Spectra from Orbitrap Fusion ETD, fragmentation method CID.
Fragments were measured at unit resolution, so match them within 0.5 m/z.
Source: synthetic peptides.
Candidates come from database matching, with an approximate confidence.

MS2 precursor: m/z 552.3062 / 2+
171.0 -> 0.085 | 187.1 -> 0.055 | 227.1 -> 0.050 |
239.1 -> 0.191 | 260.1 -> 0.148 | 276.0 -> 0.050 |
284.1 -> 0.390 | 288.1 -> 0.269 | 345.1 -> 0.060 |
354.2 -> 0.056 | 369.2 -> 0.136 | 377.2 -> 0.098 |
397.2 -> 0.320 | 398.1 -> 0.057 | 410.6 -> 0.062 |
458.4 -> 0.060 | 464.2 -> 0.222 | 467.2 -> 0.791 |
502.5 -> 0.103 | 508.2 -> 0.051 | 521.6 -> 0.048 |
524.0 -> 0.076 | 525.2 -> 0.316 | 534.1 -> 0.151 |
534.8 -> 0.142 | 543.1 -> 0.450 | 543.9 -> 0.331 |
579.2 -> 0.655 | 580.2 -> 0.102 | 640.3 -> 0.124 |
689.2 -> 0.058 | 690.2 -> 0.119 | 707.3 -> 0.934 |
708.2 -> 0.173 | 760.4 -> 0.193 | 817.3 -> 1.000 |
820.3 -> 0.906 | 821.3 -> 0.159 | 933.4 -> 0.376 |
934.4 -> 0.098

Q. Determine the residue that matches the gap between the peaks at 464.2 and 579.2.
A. The gap amounts to 115.0; the matching residue is aspartate (D) at residue mass 115.0.

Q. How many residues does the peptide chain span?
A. 10 residues long.

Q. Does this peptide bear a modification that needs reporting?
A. No reportable modification.

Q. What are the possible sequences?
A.
  VAILQDSTTR (0.99)

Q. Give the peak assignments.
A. {"171.0": "b2", "276.0": "y2", "284.1": "b3", "345.1": "y6-H2O++", "354.2": "y6++", "369.2": "a4", "377.2": "y3", "397.2": "b4", "398.1": "b4 isotope", "410.6": "y7++", "458.4": "y8-H2O++", "464.2": "y4", "467.2": "y8++", "508.2": "b5-NH3", "525.2": "b5", "543.1": "precursor-H2O++", "579.2": "y5", "580.2": "y5 isotope", "640.3": "b6", "689.2": "y6-H2O", "690.2": "y6-NH3", "707.3": "y6", "708.2": "y6 isotope", "820.3": "y7", "821.3": "y7 isotope", "933.4": "y8", "934.4": "y8 isotope"}

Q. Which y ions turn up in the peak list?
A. y2, y3, y4, y5, y6, y7 and y8.

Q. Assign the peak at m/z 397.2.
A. For m/z 397.2, the assignment is b4: the first 4 residues (VAIL), charge 1+.

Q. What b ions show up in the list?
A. b2, b3, b4, b5 and b6.